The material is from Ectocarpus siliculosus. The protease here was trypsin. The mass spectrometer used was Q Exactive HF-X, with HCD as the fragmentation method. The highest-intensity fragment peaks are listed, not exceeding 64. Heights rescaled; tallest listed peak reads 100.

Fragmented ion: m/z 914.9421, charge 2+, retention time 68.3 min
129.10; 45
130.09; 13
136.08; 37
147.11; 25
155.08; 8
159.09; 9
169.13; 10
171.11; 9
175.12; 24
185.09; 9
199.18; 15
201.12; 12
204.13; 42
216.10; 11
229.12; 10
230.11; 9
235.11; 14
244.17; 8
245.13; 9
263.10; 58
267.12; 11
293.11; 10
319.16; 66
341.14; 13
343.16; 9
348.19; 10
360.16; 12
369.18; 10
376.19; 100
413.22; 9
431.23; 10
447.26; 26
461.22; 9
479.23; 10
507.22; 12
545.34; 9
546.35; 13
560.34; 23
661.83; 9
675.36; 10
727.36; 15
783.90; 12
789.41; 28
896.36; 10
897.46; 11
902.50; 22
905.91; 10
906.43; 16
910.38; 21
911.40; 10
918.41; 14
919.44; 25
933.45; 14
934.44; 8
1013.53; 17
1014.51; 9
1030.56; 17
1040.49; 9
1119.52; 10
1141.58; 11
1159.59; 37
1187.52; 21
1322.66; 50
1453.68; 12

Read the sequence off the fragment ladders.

Precursor m/z = 914.9421, charge = 2+, neutral mass = 1827.870 Da.

y ladder (C-terminus first), start = water + proton (19.018):
y1 147.11: +128.09 = K
y2 204.13: +57.02 = G
y3 319.16: +115.03 = maybe D
y4 447.26: +128.10 = K
y5 560.34: +113.08 = L/I
y6 675.36: +115.02 = D
y7 789.41: +114.05 = N
y8 902.50: +113.09 = L/I
y9 1030.56: +128.06 = Q
y10 1159.59: +129.03 = E
y11 1322.66: +163.07 = Y
y12 1453.68: +131.02 = M
The whole peptide (MH+) lies 375.20 above the last y ion, matching a gap, left open

b series (read from the N-terminus; start 1.007, a proton):
b2 263.10: +262.09 = a gap consistent with D + F, or M + M
b3 376.19: +113.09 = L/I
b4 507.22: +131.03 = M
b? 1040.49: +533.27 = a gap, left open

Sequence with mass gaps: (262.09 Da)LMYEQLNDLK(115.03 Da)GK. I and L are not distinguished.

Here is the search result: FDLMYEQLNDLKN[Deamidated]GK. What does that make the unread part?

FD weighs 262.095, for the gap of 262.09.
N[Deamidated] weighs 115.027, for the gap of 115.03.
Its calculated mass is 1827.871 Da, and the precursor gives 1827.870.

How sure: firm, 99%
Marked peaks: 129.10 y1-H2O | 130.09 y1-NH3 | 136.08 immonium Y | 147.11 y1 | 201.12 internal DL-CO | 204.13 y2 | 229.12 internal DL | 235.11 a2 | 245.13 internal LM | 263.10 b2 | 293.11 internal YE | 319.16 y3 | 343.16 internal LND | 348.19 a3 | 360.16 internal DLM | 376.19 b3 | 447.26 y4 | 479.23 a4 | 507.22 b4 | 560.34 y5 | 661.83 y11++ | 675.36 y6 | 727.36 y12++ | 783.90 y13++ | 789.41 y7 | 902.50 y8 | 906.43 prec-NH3++ | 910.38 b7-NH3 | 1013.53 y9-NH3 | 1030.56 y9 | 1040.49 b8 | 1141.58 y10-H2O | 1159.59 y10 | 1322.66 y11 | 1453.68 y12